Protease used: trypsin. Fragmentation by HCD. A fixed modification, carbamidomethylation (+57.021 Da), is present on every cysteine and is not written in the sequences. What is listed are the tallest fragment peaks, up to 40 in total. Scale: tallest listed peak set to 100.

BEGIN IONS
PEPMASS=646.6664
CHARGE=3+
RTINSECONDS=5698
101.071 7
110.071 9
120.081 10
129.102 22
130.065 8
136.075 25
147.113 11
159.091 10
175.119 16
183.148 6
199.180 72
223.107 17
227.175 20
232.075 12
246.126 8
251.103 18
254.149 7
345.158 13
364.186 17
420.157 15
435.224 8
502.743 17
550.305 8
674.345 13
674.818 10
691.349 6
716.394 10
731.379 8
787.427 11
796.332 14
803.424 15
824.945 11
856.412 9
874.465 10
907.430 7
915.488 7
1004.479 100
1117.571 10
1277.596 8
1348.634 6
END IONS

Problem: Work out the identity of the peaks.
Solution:
- imm. Y, 136.075
- y1, 175.119
- a2, 199.180
- int. SY-CO, 223.107
- b2, 227.175
- int. AC, 232.075
- int. SY, 251.103
- int. LAC, 345.158
- int. ISY, 364.186
- int. SYLA, 435.224
- y8^2, 502.743
- y11^2, 674.818
- y5, 691.349
- y14^2, 856.412
- y7, 907.430
- y8, 1004.479
- y9, 1117.571
- y10, 1277.596
- y11, 1348.634

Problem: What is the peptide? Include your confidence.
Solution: {"LISYLACIPSEEVCKR": "99%"}